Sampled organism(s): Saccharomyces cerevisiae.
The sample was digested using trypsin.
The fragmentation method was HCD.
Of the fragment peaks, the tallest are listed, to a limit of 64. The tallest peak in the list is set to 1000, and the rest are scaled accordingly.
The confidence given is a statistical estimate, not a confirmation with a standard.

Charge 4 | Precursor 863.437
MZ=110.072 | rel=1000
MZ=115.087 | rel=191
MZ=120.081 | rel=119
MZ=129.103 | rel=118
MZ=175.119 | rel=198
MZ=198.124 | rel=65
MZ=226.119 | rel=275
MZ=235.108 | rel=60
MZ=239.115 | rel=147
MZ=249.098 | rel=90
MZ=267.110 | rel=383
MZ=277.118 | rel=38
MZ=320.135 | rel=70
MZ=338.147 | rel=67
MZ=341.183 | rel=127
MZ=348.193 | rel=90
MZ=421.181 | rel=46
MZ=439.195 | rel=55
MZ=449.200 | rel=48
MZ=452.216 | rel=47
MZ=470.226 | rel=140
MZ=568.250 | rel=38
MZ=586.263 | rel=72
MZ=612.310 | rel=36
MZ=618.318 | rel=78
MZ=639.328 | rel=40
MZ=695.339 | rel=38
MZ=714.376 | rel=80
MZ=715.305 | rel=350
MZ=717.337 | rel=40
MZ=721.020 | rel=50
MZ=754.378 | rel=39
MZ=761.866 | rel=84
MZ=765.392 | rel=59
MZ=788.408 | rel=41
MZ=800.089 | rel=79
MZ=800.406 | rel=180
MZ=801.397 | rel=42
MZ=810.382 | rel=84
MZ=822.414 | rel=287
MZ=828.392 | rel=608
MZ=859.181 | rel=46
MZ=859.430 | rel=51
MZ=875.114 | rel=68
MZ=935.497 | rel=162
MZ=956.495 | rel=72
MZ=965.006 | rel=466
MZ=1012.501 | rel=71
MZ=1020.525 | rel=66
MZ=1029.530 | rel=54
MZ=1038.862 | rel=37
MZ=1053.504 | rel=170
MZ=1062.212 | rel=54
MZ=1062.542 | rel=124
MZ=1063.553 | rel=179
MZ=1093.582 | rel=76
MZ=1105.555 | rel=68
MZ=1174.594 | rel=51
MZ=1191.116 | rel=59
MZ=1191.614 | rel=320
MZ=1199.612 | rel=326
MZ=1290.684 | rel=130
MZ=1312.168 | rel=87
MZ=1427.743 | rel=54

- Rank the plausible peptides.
  HEATFELPQPDKEPGTVFHVQQLGFTLNDR (high)

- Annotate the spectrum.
  immonium H: 110.072
immonium F: 120.081
y1: 175.119
int(PQ-CO): 198.124
int(PQ): 226.119
a2: 239.115
b2-H2O: 249.098
b2: 267.110
int(FE): 277.118
b3-H2O: 320.135
b3: 338.147
int(PDK): 341.183
int(TVF): 348.193
b4-H2O: 421.181
b4: 439.195
int(PDKE): 470.226
b5-H2O: 568.250
b5: 586.263
y5: 618.318
int(PGTVFH): 639.328
int(PQPDKE): 695.339
y12²⁺: 714.376
b6: 715.305
b19³⁺: 721.020
b13²⁺: 761.866
y6: 765.392
y7: 822.414
b7: 828.392
p-NH3⁴⁺: 859.181
p-NH3⁴⁺ iso1: 859.430
y23³⁺: 875.114
y8: 935.497
y17-NH3²⁺: 956.495
y17²⁺: 965.006
b18²⁺: 1012.501
y18-H2O²⁺: 1020.525
y18²⁺: 1029.530
b9: 1053.504
y28³⁺: 1062.212
y28³⁺ iso1: 1062.542
y9: 1063.553
y19²⁺: 1093.582
y10-NH3: 1174.594
y10: 1191.614
y21²⁺: 1199.612
y11: 1290.684
y23²⁺: 1312.168
y12: 1427.743